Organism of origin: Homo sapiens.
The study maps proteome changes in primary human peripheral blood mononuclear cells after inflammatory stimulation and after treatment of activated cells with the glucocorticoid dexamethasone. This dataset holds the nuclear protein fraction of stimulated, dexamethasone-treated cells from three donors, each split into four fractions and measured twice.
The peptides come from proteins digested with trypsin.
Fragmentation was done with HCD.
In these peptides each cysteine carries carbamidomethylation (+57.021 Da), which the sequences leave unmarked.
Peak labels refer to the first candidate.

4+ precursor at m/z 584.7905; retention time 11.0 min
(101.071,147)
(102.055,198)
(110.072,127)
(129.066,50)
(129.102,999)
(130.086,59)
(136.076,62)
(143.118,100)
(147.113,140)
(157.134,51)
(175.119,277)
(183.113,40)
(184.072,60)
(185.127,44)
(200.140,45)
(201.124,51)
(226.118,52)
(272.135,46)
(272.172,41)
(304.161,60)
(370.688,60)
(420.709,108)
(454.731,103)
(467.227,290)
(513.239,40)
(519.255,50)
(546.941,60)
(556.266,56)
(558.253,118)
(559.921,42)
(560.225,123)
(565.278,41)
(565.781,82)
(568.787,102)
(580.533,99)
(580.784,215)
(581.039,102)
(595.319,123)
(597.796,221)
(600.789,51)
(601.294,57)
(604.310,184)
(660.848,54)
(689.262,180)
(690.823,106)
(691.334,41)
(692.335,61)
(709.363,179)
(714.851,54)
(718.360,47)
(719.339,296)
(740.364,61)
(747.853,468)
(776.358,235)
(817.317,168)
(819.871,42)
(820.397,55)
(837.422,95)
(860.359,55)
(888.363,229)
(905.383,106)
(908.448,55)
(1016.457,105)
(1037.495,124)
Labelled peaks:
m/z 175.119: y1
m/z 304.161: y2
m/z 467.227: y3
m/z 595.319: y4
m/z 709.363: y5
m/z 837.422: y6
m/z 908.448: y7
m/z 454.731: y7(2+)
m/z 1037.495: y8
m/z 519.255: y8(2+)
m/z 568.787: y9(2+)
m/z 604.310: y10(2+)
m/z 660.848: y11(2+)
m/z 272.135: b2
m/z 560.225: b4
m/z 689.262: b5
m/z 817.317: b6
m/z 888.363: b7
m/z 1016.457: b8
m/z 565.278: b9(2+)
m/z 600.789: b10(2+)
m/z 714.851: b12(2+)
m/z 692.335: y5-17
m/z 820.397: y6-17
m/z 556.266: b9-18(2+)
m/z 580.533: parent-17(4+)
m/z 101.071: Imm-Q
m/z 102.055: Imm-E
m/z 136.076: Imm-Y
m/z 580.784: parent-17(4+) M+1
m/z 581.039: parent-17(4+) M+2
m/z 601.294: b10(2+) M+1
Match: RDCQEQAKIAVEAQNKYER
Reliability: 99%
Also possible: nothing close
Mods: only the fixed ones; Calculated mass: 2335.1339 Da; Share of listed intensity explained: 48%